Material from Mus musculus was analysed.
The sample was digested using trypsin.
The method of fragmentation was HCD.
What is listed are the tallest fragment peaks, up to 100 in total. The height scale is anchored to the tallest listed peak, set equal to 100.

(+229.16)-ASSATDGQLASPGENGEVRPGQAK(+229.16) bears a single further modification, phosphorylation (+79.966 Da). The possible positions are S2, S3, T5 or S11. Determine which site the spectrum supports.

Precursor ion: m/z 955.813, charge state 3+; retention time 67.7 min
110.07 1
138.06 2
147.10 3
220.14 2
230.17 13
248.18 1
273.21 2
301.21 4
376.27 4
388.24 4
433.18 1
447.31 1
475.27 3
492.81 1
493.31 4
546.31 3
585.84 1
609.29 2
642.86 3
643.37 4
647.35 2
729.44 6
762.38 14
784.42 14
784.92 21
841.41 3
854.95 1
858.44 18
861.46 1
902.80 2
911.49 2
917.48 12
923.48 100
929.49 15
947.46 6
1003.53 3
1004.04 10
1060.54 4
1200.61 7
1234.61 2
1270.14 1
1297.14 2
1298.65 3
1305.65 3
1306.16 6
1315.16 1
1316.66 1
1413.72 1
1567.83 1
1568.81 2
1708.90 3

A fit to b6 at 762.38, b8 at 947.46 and b9 at 1060.54 is obtained with S11 and not with T5. The observation of b6 at 762.38, b8 at 947.46 and b9 at 1060.54 is consistent with S11 and inconsistent with S3. When tested against b2 at 388.24, b6 at 762.38 and b8 at 947.46, the placement at S11 holds and the placement at S2 does not. The modification is placed on S11, which gives (+229.16)-ASSATDGQLAS(+79.97)PGENGEVRPGQAK(+229.16).

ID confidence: confident, 99%
Fragment assignments: y1 +K(+229.16) (376.27) | y2 +A (447.31) | y5 +PGQ (729.44) | y7(2+) +VR (492.81) | y9(2+) +GE (585.84) | y10(2+) +N (642.86) | y13 +PGE (1567.83) | y13(2+) (784.42) | b1 +(+229.16)-A (301.21) | b2 +S (388.24) | b3 +S (475.27) | b4 +A (546.31) | b5 +T (647.35) | b6 +D (762.38) | b8 +GQ (947.46) | b9 +L (1060.54) | y18-H3PO4(2+) (1003.53) | b11-H3PO4 (1200.61) | a1 (273.21) | whole tag (230.17) | y10(2+)+i (643.37) | y13(2+)+i (784.92)